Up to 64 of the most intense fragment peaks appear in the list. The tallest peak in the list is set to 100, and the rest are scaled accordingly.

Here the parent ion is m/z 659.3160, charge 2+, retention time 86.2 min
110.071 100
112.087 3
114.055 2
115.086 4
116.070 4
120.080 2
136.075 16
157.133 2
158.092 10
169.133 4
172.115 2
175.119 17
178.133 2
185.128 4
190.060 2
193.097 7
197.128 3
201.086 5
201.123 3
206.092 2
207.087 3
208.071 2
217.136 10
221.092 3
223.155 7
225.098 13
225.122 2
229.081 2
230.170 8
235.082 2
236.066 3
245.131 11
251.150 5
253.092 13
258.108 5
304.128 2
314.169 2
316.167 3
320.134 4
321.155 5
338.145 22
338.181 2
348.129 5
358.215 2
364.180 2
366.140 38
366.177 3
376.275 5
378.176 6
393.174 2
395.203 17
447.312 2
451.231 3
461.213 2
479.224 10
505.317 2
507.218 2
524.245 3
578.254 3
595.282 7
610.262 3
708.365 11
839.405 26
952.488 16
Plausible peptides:
1. [+42.0106]-ADHLMLAEGYR (99%)
Mods: acetylation on the N-terminus | Formula: C57H88N16O18S | Calculated mass: 1316.6183 Da | Mass error: -0.7 ppm | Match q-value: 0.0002 | Source protein: Cbp/p300-interacting transactivator 4 (CITED4, Q96RK1) | Location: 2-12 | Precursor neutral mass: 1316.617 Da | Order taken from the database: none
Fragment annotation:
H immonium	110.071
R-NH3 immonium	112.087
b(1)	114.055
Y immonium	136.075
internal-LA-CO	157.133
y(1)-NH3	158.092
y(1)	175.119
internal-LA	185.128
internal-GY-CO	193.097
a(2)	201.086
internal-LM-CO	217.136
internal-GY	221.092
internal-HL-CO	223.155
internal-DH-CO	225.098
b(2)	229.081
internal-LM	245.131
internal-HL	251.150
internal-DH	253.092
internal-AEG	258.108
internal-LAE	314.169
internal-MLA	316.167
y(2)-NH3	321.155
a(3)	338.145
y(2)	338.181
b(3)-H2O	348.129
internal-LML	358.215
b(3)	366.140
internal-DHL	366.177
y(3)-NH3	378.176
y(3)	395.203
a(4)	451.231
b(4)-H2O	461.213
b(4)	479.224
y(4)-NH3	507.218
y(4)	524.245
y(5)-NH3	578.254
y(5)	595.282
b(5)	610.262
y(6)	708.365
y(7)	839.405
y(8)	952.488

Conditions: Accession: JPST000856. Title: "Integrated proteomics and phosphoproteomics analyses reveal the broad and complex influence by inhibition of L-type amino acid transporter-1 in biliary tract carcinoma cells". Sample origin: Homo sapiens. Recorded for this sample: strain: KKU-100; material: biliary tract cancer cells; extract: whole proteome. The proteins had been digested by trypsin. The data come from Q Exactive.